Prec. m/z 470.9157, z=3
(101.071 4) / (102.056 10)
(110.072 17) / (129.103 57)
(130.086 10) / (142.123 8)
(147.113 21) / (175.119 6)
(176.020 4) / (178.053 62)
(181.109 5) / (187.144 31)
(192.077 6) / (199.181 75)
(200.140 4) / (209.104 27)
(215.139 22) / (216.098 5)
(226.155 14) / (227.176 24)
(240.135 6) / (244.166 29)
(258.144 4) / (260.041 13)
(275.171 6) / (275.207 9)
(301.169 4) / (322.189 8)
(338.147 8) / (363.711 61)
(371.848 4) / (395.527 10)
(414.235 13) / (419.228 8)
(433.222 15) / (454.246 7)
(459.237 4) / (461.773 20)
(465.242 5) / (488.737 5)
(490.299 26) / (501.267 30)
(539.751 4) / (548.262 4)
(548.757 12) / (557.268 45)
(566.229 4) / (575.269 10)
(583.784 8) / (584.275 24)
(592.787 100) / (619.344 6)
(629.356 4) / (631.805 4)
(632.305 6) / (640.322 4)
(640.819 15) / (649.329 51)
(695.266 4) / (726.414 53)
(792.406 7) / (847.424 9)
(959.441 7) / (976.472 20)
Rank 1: LLAHENNESQKK
Estimated probability: 0.99
Also possible: n/a
Modifications: none | Calculated mass: 1409.7263 Da | Precursor error: -0.7 ppm | Matched intensity: 60% | Backbone bonds with an ion: 9 of 11 | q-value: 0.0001 | Taxon: Saccharomyces cerevisiae | Precursor neutral mass: 1409.725 Da | Residues the ladder does not order: S9-Q10
Assigned peaks:
imm(Q)	101.07
imm(E)	102.06
imm(H)	110.07
y1-H2O	129.10
y1-NH3	130.09
y1	147.11
int. AH-CO	181.11
a2	199.18
int. AH	209.10
int. SQ	216.10
b2	227.18
y2	275.21
y5-H2O++	301.17
int. LAH	322.19
int. AHE	338.15
y9+++	371.85
y10+++	395.53
y11+++	433.22
parent-NH3+++	465.24
y8++	488.74
y4	490.30
y9-H2O++	548.26
y9-NH3++	548.76
y9++	557.27
y10-H2O++	583.78
y10-NH3++	584.28
y10++	592.79
y5	619.34
y11-H2O++	640.32
y11-NH3++	640.82
y11++	649.33
b7	792.41
y7	847.42
y8-NH3	959.44
y8	976.47

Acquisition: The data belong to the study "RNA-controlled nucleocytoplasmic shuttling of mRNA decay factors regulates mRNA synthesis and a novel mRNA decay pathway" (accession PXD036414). The sample derives from Saccharomyces cerevisiae. The study asks how nucleocytoplasmic shuttling of the yeast mRNA decay factor Xrn1, imported by the karyopherin Kap120 through two nuclear localization sequences, controls mRNA synthesis and decay. Proteomics runs profile the interactome of FLAG-tagged Xrn1 purified from yeast. Conditions of this sample: treatment: anti-FLAG pull-down (bait Xrn1-FLAG); extract: SDS-PAGE in-gel tryptic digest. Protease: trypsin. Acquired on Q Exactive with HCD.